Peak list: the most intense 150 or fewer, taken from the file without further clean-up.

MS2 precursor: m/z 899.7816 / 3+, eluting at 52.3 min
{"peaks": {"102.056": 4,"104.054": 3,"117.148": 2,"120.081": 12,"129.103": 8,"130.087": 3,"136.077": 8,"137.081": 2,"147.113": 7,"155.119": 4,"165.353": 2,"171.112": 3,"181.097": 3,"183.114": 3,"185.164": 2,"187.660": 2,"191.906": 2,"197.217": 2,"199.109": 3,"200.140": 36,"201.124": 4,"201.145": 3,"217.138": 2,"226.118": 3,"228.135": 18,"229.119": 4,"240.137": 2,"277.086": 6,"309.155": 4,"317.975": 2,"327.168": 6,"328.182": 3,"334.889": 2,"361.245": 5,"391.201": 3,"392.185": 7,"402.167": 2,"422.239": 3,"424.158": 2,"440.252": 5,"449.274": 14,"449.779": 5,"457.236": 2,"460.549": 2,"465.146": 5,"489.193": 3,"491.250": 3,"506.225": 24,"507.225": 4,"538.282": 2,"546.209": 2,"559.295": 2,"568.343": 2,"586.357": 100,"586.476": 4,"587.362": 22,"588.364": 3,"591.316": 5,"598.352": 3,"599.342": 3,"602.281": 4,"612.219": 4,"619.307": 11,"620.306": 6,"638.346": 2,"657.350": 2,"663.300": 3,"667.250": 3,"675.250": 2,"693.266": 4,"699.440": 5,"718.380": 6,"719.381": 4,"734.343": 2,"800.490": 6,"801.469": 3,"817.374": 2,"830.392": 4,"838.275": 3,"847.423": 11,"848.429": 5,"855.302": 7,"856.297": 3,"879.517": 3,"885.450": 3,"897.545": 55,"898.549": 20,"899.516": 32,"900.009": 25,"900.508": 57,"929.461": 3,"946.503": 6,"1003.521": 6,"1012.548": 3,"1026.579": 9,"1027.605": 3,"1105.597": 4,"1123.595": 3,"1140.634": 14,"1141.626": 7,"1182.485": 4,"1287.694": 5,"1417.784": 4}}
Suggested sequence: NIYDIVEVGMM[+15.9949]EFNEPTIPQTIK (55%); or NIYDIVEVGM[+15.9949]MEFNEPTIPQTIK (45%)
Positional isomers that this scan does not fully resolve.
Protein match: Sirohydrochlorin cobaltochelatase (cbiX, P61819)
Location: 31-53
Protein's organism: Methanococcus maripaludis
Observed mass: 2696.323 Da
Assignments (top candidate): 147.113 = y1, 361.245 = y3, 586.357 = y5, 699.440 = y6, 800.490 = y7, 897.545 = y8, 449.274 = y8++, 1026.579 = y9, 1140.634 = y10, 1287.694 = y11, 228.135 = b2, 391.201 = b3, 506.225 = b4, 619.307 = b5, 718.380 = b6, 847.423 = b7, 946.503 = b8, 1003.521 = b9, 129.103 = y1-H2O, 130.087 = y1-NH3, 568.343 = y5-H2O, 1123.595 = y10-NH3, 489.193 = b4-NH3, 602.281 = b5-NH3, 830.392 = b7-NH3, 929.461 = b8-NH3, 200.140 = a2, 591.316 = a5, 171.112 = int(PT-CO), 181.097 = int(PT-H2O), 199.109 = int(PT), 201.124 = int(DI-CO), 226.118 = int(PQ), 229.119 = int(DI), 277.086 = int(M[+15.9949]E), 309.155 = int(PQT-H2O), 327.168 = int(PQT), 392.185 = int(IYD), 424.158 = int(M[+15.9949]EF), 440.252 = int(TIPQ), 465.146 = int(GMM[+15.9949]E), 491.250 = int(YDIV), 102.056 = Imm-E, 104.054 = Imm-M, 120.081 = Imm-F, 136.077 = Imm-Y, 137.081 = Imm-Y isotope, 201.145 = a2 isotope, 449.779 = y8++ isotope, 507.225 = b4 isotope, 587.362 = y5 isotope, 588.364 = y5 2nd isotope, 620.306 = b5 isotope, 719.381 = b6 isotope, 848.429 = b7 isotope, 898.549 = y8 isotope

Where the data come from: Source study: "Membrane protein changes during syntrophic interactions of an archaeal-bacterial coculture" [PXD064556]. Species listed for the study: Nitratidesulfovibrio vulgaris str. Hildenborough and Methanococcus maripaludis S2. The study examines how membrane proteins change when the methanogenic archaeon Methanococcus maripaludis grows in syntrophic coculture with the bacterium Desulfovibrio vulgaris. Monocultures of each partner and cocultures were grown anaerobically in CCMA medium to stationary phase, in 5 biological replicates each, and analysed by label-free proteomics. Sample details: treatment: monoculture; material: whole cells; medium: CCMA medium, anaerobic, 37 °C; time: stationary phase. The proteins had been digested by trypsin. MS/MS on Orbitrap Exploris 480, fragmentation by HCD.